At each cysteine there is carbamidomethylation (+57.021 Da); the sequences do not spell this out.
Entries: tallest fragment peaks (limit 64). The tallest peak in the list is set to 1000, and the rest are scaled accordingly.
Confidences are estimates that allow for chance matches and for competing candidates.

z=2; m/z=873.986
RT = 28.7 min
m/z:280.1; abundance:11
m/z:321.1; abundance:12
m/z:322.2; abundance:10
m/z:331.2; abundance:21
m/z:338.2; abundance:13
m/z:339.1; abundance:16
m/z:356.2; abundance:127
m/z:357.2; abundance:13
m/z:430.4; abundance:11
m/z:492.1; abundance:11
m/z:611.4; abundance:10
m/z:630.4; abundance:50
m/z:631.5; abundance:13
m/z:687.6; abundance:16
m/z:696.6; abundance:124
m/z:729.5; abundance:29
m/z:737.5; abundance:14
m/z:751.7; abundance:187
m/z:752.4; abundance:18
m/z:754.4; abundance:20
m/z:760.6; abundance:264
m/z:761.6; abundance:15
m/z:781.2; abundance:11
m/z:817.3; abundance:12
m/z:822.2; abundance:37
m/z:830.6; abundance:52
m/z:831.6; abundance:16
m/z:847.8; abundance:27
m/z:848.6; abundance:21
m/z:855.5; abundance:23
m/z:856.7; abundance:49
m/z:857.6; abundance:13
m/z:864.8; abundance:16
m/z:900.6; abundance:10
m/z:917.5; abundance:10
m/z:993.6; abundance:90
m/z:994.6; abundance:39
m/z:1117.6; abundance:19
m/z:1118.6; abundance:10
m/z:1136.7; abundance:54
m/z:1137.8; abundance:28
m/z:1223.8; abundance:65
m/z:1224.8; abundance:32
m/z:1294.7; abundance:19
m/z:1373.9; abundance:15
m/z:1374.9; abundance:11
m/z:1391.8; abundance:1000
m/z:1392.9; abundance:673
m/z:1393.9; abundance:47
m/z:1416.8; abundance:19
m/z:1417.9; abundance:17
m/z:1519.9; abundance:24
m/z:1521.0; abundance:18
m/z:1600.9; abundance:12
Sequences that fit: {"NLQPASE(me)YTVSLVAIK": "90%"}
Molecular formula: C79H131N19O25; Explained intensity: 86%; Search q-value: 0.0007; From protein: Fibronectin (FN1, P02751); Organism: Homo sapiens; Precursor neutral mass: 1745.957 Da; Stretches of unproven order: N1-L2, P4-A5, S11-L12, A14-I15
Matched peaks: y3 331.2 | y4 430.4 | y6 630.4 | y7 729.5 | y8 830.6 | y9 993.6 | y10 1136.7 | y11 1223.8 | y13 1391.8 | y13^2 696.6 | y14 1519.9 | y14^2 760.6 | b3 356.2 | b7 754.4 | b8 917.5 | b13 1416.8 | b15 1600.9 | y14-H2O^2 751.7 | b3+i 357.2 | y6+i 631.5 | y8+i 831.6 | y9+i 994.6 | y10+i 1137.8 | y11+i 1224.8 | y13+i 1392.9 | b13+i 1417.9 | y14+i 1521.0

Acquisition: The analysed material came from Homo sapiens. Pulverised disc tissue was extracted with RIPA then 2% SDS buffer, precipitated, separated by SDS-PAGE and cut into gel bands, digested in-gel with trypsin, cleaned on C18, and analysed by LC-MS/MS on an LTQ Orbitrap Velos. Conditions of this sample: clinical group: degenerated disc. Protease used: trypsin. The measurements used LTQ Orbitrap Velos as the mass spectrometer and CID for fragmentation. Low-resolution MS/MS; allow 0.5 m/z on fragment masses.